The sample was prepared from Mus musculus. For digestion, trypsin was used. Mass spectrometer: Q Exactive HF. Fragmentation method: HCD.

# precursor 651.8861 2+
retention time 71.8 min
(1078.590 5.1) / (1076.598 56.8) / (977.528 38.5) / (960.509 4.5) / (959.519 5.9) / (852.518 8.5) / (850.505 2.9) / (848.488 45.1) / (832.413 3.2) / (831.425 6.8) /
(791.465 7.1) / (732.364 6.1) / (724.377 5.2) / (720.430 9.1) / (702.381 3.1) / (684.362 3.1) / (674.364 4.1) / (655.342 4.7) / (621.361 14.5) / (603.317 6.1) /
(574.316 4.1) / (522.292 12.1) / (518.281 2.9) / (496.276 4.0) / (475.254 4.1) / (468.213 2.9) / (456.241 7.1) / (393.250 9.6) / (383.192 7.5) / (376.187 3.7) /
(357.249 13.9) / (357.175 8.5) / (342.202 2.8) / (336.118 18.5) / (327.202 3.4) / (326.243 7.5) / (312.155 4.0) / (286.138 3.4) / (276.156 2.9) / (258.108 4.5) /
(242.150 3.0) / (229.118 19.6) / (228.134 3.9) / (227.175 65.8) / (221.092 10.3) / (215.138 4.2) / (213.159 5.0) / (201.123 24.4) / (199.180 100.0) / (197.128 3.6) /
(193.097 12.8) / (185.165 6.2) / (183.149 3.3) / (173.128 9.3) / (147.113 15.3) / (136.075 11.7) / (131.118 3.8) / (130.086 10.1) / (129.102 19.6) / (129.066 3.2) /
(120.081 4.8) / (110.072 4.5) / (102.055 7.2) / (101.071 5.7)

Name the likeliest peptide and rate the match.
LIVEGAVVEFVK 99%

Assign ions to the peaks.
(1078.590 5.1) [n/a] / (1076.598 56.8) [y10] / (977.528 38.5) [y9] / (960.509 4.5) [y9-NH3] / (959.519 5.9) [y9-H2O] / (852.518 8.5) [n/a] / (850.505 2.9) [n/a] / (848.488 45.1) [y8] / (832.413 3.2) [n/a] / (831.425 6.8) [n/a] /
(791.465 7.1) [y7] / (732.364 6.1) [n/a] / (724.377 5.2) [n/a] / (720.430 9.1) [y6] / (702.381 3.1) [n/a] / (684.362 3.1) [n/a] / (674.364 4.1) [n/a] / (655.342 4.7) [n/a] / (621.361 14.5) [y5] / (603.317 6.1) [n/a] /
(574.316 4.1) [n/a] / (522.292 12.1) [y4] / (518.281 2.9) [n/a] / (496.276 4.0) [n/a] / (475.254 4.1) [VVEF internal] / (468.213 2.9) [n/a] / (456.241 7.1) [n/a] / (393.250 9.6) [y3] / (383.192 7.5) [n/a] / (376.187 3.7) [VEF internal] /
(357.249 13.9) [n/a] / (357.175 8.5) [VEGA internal] / (342.202 2.8) [IVE internal] / (336.118 18.5) [n/a] / (327.202 3.4) [GAVV internal] / (326.243 7.5) [b3] / (312.155 4.0) [n/a] / (286.138 3.4) [VEG internal] / (276.156 2.9) [n/a] / (258.108 4.5) [EGA internal] /
(242.150 3.0) [n/a] / (229.118 19.6) [VE internal] / (228.134 3.9) [GAV internal] / (227.175 65.8) [b2] / (221.092 10.3) [n/a] / (215.138 4.2) [n/a] / (213.159 5.0) [IV internal] / (201.123 24.4) [VE-CO internal] / (199.180 100.0) [a2] / (197.128 3.6) [n/a] /
(193.097 12.8) [n/a] / (185.165 6.2) [IV-CO internal] / (183.149 3.3) [n/a] / (173.128 9.3) [n/a] / (147.113 15.3) [y1] / (136.075 11.7) [n/a] / (131.118 3.8) [n/a] / (130.086 10.1) [y1-NH3] / (129.102 19.6) [y1-H2O] / (129.066 3.2) [GA internal] /
(120.081 4.8) [immonium F] / (110.072 4.5) [n/a] / (102.055 7.2) [immonium E] / (101.071 5.7) [GA-CO internal]

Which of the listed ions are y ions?
y1, y3, y4, y5, y6, y7, y8, y9 and y10.

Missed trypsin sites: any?
No, none.

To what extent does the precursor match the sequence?
Computed m/z 651.8870, giving -1.4 ppm error.

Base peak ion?
Ion a2 is the peak at m/z 199.180: the first 2 residues (LI), charge 1+, minus CO.